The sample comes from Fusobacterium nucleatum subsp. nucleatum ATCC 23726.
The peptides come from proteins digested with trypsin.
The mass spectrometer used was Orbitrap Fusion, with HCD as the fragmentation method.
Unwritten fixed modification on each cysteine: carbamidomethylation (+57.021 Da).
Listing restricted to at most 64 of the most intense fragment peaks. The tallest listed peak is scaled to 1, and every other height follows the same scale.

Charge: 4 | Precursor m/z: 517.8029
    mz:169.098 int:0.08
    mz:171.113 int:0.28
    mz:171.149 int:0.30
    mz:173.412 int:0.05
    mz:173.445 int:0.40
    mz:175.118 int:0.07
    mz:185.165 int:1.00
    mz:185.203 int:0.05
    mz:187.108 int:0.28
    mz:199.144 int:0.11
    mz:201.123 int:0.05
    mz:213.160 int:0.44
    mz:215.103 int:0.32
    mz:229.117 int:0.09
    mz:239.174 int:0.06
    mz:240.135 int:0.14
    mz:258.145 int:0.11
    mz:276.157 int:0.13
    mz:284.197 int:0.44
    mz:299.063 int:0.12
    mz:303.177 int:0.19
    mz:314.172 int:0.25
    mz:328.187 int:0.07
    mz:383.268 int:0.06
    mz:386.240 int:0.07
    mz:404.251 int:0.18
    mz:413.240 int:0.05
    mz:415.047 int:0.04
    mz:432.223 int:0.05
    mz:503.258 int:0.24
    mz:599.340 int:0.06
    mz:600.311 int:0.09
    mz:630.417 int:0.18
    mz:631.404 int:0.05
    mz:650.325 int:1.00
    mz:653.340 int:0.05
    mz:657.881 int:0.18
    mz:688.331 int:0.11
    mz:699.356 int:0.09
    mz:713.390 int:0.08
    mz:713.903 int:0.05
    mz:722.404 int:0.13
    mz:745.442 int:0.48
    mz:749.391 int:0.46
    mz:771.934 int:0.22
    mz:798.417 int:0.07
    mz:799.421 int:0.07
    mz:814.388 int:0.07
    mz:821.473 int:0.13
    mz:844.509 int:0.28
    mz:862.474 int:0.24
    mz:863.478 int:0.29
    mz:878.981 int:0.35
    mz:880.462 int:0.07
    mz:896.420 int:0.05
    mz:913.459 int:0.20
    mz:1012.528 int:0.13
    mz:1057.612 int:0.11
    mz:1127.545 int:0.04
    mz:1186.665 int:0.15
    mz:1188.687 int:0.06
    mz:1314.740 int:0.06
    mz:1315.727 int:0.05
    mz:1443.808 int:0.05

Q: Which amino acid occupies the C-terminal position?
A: Lysine, symbol K.

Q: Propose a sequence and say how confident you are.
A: IVVDVVEKENVVDLLKEK
P(correct): 0.99
Not ruled out: none close

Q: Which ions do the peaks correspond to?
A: 185.165 a2, 213.160 b2, 258.145 y2-H2O, 276.157 y2, 314.172 internal VVD, 328.187 internal VVE, 386.240 y3-H2O, 404.251 y3, 413.240 internal VVDV, 630.417 y5, 657.881 y11²⁺, 713.390 y12-H2O²⁺, 713.903 y12-NH3²⁺, 722.404 y12²⁺, 745.442 y6, 771.934 y13²⁺, 821.473 y14²⁺, 844.509 y7, 878.981 y15²⁺, 1057.612 y9, 1186.665 y10, 1314.740 y11, 1443.808 y12

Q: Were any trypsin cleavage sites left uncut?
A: Missed after K8 and K16; count 2.

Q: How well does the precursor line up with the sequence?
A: Expected m/z 517.8030; deviation -0.1 ppm.

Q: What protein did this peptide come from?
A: Outer membrane protein, OMP85 family (HMPREF0397_1768, D5REY3), residues 92 to 109.

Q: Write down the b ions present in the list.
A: b2.